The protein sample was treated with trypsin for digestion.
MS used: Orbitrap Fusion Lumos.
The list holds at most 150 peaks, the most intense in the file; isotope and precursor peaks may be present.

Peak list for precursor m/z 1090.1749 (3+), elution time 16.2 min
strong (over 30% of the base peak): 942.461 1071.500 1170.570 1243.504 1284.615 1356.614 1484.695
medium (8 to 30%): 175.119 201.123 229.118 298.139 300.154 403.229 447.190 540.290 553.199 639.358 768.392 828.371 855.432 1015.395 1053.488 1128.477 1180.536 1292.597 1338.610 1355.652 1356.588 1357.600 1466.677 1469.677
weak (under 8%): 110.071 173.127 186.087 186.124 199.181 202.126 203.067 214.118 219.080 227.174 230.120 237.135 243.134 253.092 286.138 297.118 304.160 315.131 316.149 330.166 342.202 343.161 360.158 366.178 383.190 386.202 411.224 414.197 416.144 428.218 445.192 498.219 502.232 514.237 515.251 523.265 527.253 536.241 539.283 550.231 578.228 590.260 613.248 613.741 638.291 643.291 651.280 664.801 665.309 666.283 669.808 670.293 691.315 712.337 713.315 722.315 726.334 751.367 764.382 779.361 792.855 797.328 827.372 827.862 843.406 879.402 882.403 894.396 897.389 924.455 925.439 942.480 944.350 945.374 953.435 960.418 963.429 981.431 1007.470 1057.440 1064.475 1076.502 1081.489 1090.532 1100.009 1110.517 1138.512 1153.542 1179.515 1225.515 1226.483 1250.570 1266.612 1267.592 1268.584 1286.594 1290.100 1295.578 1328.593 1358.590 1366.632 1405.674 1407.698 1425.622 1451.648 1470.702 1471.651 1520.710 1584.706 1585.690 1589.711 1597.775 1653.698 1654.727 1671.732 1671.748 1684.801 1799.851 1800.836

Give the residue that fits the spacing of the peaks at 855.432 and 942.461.
The difference is 87.029, which corresponds to serine (S), residue mass 87.032.

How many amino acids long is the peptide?
29 residues in total.

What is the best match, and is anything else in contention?
DLAM[+15.9949]MIHDQGDLIDSIEANVESSEVHVER
Posterior probability: 95%
Also possible: nothing close

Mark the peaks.
b11 at 1243.504 | y9 at 1071.500 | y8 at 942.461 | y11 at 1284.615 | y13 at 1484.695 | b25-NH3++ at 1356.614 | y10 at 1170.570 | y12 at 1355.652 | y4 at 540.290 | b12 at 1356.588 | b12 13C at 1357.600 | y5 at 639.358 | a2 at 201.123 | y7 at 855.432 | b2 at 229.118 | y9-H2O at 1053.488 | b10 at 1128.477 | b13 at 1469.677 | y13-H2O at 1466.677 | int. IDS-H2O at 298.139 | b4 at 447.190 | b12-CH4SO at 1292.597 | y1 at 175.119 | y6 at 768.392 | y12-NH3 at 1338.610 | y3 at 403.229 | b3 at 300.154 | b7 at 828.371 | b5 at 578.228 | int. IDS at 316.149 | b11-CH4SO at 1179.515 | y2 at 304.160 | b15 at 1671.732 | y11-NH3 at 1267.592 | b13-CH4SO at 1405.674 | b14 at 1584.706 | int. DS at 203.067 | b6 at 691.315 | y14 at 1597.775 | y15 at 1684.801 | b11-H2O++ at 613.248 | H immonium at 110.071 | y27++ at 1520.710 | b15-H2O++ at 827.372 | int. IE at 243.134 | int. DLI at 342.202 | int. QG at 186.087 | int. EAN at 315.131 | y4-NH3 at 523.265 | b8-CH4SO at 879.402 | a12 at 1328.593 | int. EAN-H2O at 297.118 | b11-NH3 at 1226.483 | int. NV-CO at 186.124 | int. VH at 237.135 | int. DSIE at 445.192 | y11-H2O at 1266.612 | int. IHD at 366.178 | y16 at 1799.851 | b11-NH3++ at 613.741 | b12-NH3++ at 670.293 | b10-CH4SO at 1064.475 | b14++ at 792.855 | y8-H2O at 924.455 | int. AM[+15.9949] at 219.080 | y10-NH3 at 1153.542 | int. QGDL at 414.197 | int. NV at 214.118 | y12-NH3++ at 669.808 | b13-H2O++ at 726.334 | int. SIE at 330.166 | y7++ at 428.218 | y8-NH3 at 925.439 | y3-NH3 at 386.202 | b13-H2O at 1451.648 | int. LI-CO at 199.181 | int. LI at 227.174 | y6-NH3 at 751.367 | b2 13C at 230.120 | int. GDL at 286.138 | int. HD at 253.092 | int. NVE at 343.161 | a2 13C at 202.126 | y9-H2O++ at 527.253 | b15-NH3++ at 827.862 | b4-CH4SO at 383.190

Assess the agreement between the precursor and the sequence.
Since the calculated m/z is 1090.1747, the error works out to +0.2 ppm.

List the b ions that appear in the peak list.
b2, b3, b4, b5, b6, b7, b10, b11, b12, b13, b14 and b15.

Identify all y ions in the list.
y1, y2, y3, y4, y5, y6, y7, y8, y9, y10, y11, y12, y13, y14, y15, y16 and y27.